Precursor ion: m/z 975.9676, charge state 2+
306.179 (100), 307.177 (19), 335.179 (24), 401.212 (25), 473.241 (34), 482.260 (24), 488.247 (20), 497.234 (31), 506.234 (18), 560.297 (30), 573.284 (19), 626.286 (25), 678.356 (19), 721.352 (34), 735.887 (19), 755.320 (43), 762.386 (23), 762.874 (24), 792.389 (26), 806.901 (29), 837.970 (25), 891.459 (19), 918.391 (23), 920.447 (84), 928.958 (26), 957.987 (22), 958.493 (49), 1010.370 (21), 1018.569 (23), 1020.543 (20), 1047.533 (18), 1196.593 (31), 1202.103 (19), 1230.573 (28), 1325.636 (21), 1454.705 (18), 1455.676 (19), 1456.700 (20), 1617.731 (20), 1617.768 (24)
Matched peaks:
306.179 a2
920.447 y7
755.320 b5
473.241 y3
721.352 y5
497.234 b3
1196.593 y9
1230.573 b9
792.389 y6
626.286 b4
918.391 b6
1325.636 y10
1617.731 y12
1454.705 y11
First choice: [+57.0215]-YLYEEYLQAFTYYK (0.75)
Precursor neutral mass: 1949.921 Da

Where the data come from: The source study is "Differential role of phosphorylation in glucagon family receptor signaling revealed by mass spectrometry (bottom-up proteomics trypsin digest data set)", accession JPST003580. This sample is of Homo sapiens origin. Experimental condition: strain: FreeStyle 293-F; material: cells; treatment: biotinylated GCGR agonist; dose: 1 µM; time: 10 min. The digestion used trypsin.